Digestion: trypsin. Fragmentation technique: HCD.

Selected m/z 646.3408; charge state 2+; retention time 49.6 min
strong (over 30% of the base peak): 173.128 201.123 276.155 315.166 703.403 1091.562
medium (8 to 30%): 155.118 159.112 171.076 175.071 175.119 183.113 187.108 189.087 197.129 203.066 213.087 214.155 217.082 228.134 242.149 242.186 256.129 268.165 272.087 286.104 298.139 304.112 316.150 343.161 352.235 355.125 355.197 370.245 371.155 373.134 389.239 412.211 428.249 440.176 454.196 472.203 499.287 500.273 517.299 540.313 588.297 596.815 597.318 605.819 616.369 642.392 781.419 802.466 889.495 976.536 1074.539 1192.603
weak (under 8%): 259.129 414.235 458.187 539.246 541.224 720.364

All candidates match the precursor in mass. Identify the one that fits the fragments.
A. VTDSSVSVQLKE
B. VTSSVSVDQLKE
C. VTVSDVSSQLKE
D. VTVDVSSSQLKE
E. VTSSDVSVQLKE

A, sequence VTDSSVSVQLKE.

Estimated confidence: 99%
Labelled peaks: 276.155 = y2, 389.239 = y3, 517.299 = y4, 616.369 = y5, 703.403 = y6, 802.466 = y7, 889.495 = y8, 976.536 = y9, 1091.562 = y10, 1192.603 = y11, 596.815 = y11^2+, 201.123 = b2, 316.150 = b3, 259.129 = y2-NH3, 499.287 = y4-H2O, 500.273 = y4-NH3, 1074.539 = y10-NH3, 588.297 = y11-NH3^2+, 183.113 = b2-H2O, 298.139 = b3-H2O, 472.203 = b5-H2O, 173.128 = a2, 159.112 = internal SV-CO, 175.071 = internal SS, 187.108 = internal SV, 189.087 = internal TD-CO, 203.066 = internal DS, 214.155 = internal QL-CO, 217.082 = internal TD, 228.134 = internal VQ, 242.149 = internal QL, 242.186 = internal LK, 286.104 = internal TDS-H2O, 304.112 = internal TDS, 315.166 = internal SVQ, 370.245 = internal QLK, 414.235 = internal VSVQ, 428.249 = internal SVQL, 597.318 = y11^2+ isotope